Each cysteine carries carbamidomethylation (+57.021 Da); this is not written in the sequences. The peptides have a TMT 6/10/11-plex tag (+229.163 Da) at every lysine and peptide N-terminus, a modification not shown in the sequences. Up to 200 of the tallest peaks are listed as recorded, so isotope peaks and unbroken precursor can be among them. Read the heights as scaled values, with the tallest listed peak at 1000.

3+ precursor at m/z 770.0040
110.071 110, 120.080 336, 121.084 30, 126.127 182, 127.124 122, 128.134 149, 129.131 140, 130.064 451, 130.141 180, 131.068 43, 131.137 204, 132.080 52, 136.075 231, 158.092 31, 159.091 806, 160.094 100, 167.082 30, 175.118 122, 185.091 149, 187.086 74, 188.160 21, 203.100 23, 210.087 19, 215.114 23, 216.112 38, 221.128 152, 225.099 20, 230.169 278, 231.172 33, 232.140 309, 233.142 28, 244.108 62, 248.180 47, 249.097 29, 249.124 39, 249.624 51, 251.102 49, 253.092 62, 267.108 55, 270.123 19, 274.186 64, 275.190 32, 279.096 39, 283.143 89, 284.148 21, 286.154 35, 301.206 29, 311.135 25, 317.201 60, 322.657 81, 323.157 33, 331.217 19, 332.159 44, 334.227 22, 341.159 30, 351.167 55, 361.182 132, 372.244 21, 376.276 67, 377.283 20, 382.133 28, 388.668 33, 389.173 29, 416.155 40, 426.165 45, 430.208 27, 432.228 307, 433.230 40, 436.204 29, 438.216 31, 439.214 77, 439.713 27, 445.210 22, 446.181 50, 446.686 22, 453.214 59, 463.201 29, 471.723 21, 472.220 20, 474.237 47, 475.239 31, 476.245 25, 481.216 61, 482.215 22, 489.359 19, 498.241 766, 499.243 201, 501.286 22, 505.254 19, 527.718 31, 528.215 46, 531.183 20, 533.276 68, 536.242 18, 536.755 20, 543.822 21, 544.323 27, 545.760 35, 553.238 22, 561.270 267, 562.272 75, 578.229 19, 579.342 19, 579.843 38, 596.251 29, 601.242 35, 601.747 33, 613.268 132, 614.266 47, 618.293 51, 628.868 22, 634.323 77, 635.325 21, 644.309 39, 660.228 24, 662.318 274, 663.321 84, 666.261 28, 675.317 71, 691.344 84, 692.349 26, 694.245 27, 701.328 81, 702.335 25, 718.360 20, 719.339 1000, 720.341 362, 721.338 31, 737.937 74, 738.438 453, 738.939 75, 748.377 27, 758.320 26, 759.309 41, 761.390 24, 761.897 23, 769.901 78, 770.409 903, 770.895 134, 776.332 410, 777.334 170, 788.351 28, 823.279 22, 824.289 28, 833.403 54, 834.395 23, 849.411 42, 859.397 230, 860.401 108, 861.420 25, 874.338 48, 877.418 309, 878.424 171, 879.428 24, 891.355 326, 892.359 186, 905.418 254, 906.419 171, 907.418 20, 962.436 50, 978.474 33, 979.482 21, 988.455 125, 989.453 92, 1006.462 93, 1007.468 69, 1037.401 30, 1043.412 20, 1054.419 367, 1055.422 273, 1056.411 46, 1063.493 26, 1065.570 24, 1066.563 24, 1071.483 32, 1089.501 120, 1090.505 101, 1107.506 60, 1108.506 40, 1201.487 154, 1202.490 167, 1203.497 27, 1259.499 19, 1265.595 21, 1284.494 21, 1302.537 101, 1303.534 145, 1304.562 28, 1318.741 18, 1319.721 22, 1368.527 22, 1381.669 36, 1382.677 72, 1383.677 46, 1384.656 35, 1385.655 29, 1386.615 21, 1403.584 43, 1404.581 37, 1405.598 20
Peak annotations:
175.12: y1
232.14: y2
361.18: y3
498.24: y4
249.62: y4 2+
613.27: y5
776.33: y6
388.67: y6 2+
891.36: y7
446.18: y7 2+
1054.42: y8
527.72: y8 2+
1201.49: y9
601.24: y9 2+
1302.54: y10
1403.58: y11
317.20: b1
432.23: b2
561.27: b3
662.32: b4
719.34: b5
905.42: b6
1006.46: b7
1107.51: b8
158.09: y1-NH3
215.11: y2-NH3
481.22: y4-NH3
758.32: y6-H2O
759.31: y6-NH3
874.34: y7-NH3
1037.40: y8-NH3
644.31: b4-H2O
701.33: b5-H2O
988.46: b7-H2O
1089.50: b8-H2O
533.28: a3
634.32: a4
691.34: a5
877.42: a6
978.47: a7
185.09: internal TT-H2O
203.10: internal TT
216.11: internal GW-CO
221.13: internal TF-CO
225.10: internal DH-CO
244.11: internal GW
249.10: internal HE-H2O
249.12: internal TF
251.10: internal YD-CO
253.09: internal DH
267.11: internal HE
279.10: internal YD
382.13: internal DHE
416.16: internal YDH
426.17: internal FYD
531.18: internal DYDH
110.07: imm H
120.08: imm F
136.08: imm Y
159.09: imm W
230.17: intact tag
126.13: reporter ion
127.12: reporter ion
128.13: reporter ion
129.13: reporter ion
130.14: reporter ion
131.14: reporter ion
121.08: imm F 13C
160.09: imm W 13C
231.17: intact tag 13C
233.14: y2 13C
389.17: y6 2+ 13C
433.23: b2 13C
446.69: y7 2+ 13C
499.24: y4 13C
562.27: b3 13C
601.75: y9 2+ 13C
614.27: y5 13C
635.33: a4 13C
663.32: b4 13C
692.35: a5 13C
702.34: b5-H2O 13C
720.34: b5 13C
777.33: y6 13C
878.42: a6 13C
879.43: a6 13C2
892.36: y7 13C
906.42: b6 13C
907.42: b6 13C2
979.48: a7 13C
989.45: b7-H2O 13C
1007.47: b7 13C
1055.42: y8 13C
1090.51: b8-H2O 13C
1108.51: b8 13C
1202.49: y9 13C
1203.50: y9 13C2
1303.53: y10 13C
1404.58: y11 13C
Match: SDETGWTTFYDYDHEGR (0.99)
Modifications: only the fixed ones
Calculated monoisotopic mass: 2306.9919 Da
Error: -0.8 ppm

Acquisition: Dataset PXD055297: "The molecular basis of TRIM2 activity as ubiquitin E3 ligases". The study covers Homo sapiens and Mus musculus. Experimental condition: method: TMT isobaric labelling, high pH reversed-phase fractionation, nanoLC-MS/MS DDA; fraction: fraction 7. Proteolytic enzyme: trypsin. Dissociation method: HCD.